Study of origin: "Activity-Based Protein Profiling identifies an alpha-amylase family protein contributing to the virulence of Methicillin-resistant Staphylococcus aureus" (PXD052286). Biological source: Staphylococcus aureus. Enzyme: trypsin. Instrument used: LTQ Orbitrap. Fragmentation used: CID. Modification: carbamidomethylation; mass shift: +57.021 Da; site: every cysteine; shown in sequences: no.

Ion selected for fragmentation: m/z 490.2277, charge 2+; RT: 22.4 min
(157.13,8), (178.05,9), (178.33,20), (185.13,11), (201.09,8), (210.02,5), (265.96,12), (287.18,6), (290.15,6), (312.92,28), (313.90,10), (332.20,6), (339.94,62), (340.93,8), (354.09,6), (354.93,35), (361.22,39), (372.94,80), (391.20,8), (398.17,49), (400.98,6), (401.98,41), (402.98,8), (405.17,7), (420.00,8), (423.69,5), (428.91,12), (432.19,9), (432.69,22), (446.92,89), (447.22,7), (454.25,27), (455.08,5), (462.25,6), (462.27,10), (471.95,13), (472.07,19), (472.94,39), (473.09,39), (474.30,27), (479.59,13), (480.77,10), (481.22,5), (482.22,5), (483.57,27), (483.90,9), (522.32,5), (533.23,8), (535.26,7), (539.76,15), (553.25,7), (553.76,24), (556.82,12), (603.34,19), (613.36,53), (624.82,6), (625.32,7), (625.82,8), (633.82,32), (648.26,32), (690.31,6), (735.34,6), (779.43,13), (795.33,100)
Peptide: ALFDQDDR (99%)
Calculated monoisotopic mass: 978.4407 Da
Mass error: +0.2 ppm
Intensity explained: 20%
Bond coverage: 5 of 7
Residues the ladder does not order: A1-L2, D7-R8
Interpreted peaks:
m/z 290.15: y2
m/z 405.17: y3
m/z 533.23: y4
m/z 648.26: y5
m/z 795.33: y6
m/z 398.17: y6^2
m/z 185.13: b2
m/z 332.20: b3
m/z 447.22: b4
m/z 690.31: b6
m/z 157.13: a2
m/z 481.22: precursor-H2O^2